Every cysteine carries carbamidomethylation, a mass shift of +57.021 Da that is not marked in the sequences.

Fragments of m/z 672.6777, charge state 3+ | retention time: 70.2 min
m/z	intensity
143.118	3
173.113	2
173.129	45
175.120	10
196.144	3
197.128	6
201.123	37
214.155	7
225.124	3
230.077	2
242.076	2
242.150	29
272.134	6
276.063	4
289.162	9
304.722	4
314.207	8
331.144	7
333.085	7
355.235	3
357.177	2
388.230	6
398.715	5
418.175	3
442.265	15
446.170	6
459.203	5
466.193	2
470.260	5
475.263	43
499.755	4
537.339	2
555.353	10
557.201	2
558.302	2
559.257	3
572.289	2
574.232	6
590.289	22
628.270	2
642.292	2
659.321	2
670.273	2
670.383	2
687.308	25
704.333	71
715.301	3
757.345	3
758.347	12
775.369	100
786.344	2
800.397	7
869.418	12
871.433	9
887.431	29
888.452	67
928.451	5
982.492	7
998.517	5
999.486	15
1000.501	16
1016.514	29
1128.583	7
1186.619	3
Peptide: TVLQIDCGLQLANDSVNR (near certain)
PTMs: only the fixed ones; Calculated mass: 2015.0106 Da; Matched intensity: 87%; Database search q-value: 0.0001; Source protein: Sperm-associated antigen 1 (SPAG1, Q07617); Location: 546-563; Measured neutral mass: 2015.011 Da; Order not fixed by the main ion series: T1-V2
Assigned peaks: {"173.129": "a2", "175.120": "y1", "201.123": "b2", "214.155": "internal LQ-CO", "230.077": "internal ND", "242.150": "internal LQ", "272.134": "y2-NH3", "276.063": "internal DC", "289.162": "y2", "314.207": "b3", "331.144": "internal CGL", "333.085": "internal DCG", "355.235": "internal LQI", "357.177": "internal QID", "388.230": "y3", "442.265": "b4", "446.170": "internal IDCG", "459.203": "internal CGLQ", "470.260": "internal LQID", "475.263": "y4", "499.755": "y9-H2O²⁺", "537.339": "b5-H2O", "555.353": "b5", "590.289": "y5", "670.383": "b6", "687.308": "y6-NH3", "704.333": "y6", "758.347": "y7-NH3", "775.369": "y7", "869.418": "b8-H2O", "871.433": "y8-NH3", "887.431": "b8", "888.452": "y8", "999.486": "y9-NH3", "1016.514": "y9", "1128.583": "b10", "1186.619": "y11"}

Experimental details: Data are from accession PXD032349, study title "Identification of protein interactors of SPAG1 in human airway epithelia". Source species: Homo sapiens. SPAG1 immunoprecipitates were run briefly into SDS-PAGE, reduced, alkylated and digested with trypsin in gel, then desalted on C18. They were analysed by nanoLC (C18, 120 min) on a Q Exactive HF with data-dependent top-15 HCD. The digestion used trypsin. Spectra were recorded on Q Exactive HF using HCD fragmentation.